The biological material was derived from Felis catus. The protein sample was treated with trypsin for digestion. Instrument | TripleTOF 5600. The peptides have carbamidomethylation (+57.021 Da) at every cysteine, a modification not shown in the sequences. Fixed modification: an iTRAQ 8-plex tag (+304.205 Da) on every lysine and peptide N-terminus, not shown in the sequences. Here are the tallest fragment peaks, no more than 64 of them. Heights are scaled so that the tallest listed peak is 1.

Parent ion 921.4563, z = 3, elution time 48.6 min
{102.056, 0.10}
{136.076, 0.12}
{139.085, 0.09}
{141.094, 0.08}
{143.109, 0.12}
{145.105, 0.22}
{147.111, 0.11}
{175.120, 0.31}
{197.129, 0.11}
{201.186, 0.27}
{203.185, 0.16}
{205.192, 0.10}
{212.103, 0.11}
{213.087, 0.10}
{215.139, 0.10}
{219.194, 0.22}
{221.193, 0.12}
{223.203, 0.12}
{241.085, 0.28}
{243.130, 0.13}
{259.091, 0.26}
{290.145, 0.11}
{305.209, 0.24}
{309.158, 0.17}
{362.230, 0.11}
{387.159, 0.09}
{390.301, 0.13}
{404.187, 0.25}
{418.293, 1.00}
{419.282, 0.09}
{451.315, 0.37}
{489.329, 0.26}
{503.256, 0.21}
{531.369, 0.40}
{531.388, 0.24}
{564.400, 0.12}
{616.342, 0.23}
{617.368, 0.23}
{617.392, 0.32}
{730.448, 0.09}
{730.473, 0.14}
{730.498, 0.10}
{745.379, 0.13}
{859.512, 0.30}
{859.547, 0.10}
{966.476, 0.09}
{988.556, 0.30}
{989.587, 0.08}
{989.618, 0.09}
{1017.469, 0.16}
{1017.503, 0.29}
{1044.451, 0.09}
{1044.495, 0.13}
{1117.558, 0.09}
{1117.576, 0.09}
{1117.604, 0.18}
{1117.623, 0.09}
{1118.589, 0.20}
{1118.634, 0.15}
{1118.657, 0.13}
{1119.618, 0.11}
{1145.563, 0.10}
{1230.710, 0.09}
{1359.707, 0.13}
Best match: IAQLEEELEEEQGNTELVNDR [high, 99%]
Calculated monoisotopic mass: 2761.3561 Da
Precursor error: -3.3 ppm
Matched intensity: 45%
Cleavages seen: 17 of 20
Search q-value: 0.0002
From protein: Myosin-9 (MYH9, A0ABI7YXZ1)
Residues: 1752-1772
Order not fixed by the main ion series: G13-T15
Assigned peaks:
imm E 102.056
y1 175.120
y4-H2O²⁺ 243.130
EE internal 259.091
y2 290.145
y3-NH3 387.159
a1 390.301
y3 404.187
b1 418.293
b2 489.329
y4 503.256
y5 616.342
b3 617.392
b4 730.473
y6 745.379
b5 859.512
b6 988.556
y9 1017.503
b7 1117.604
y10 1145.563
b8 1230.710
b9 1359.707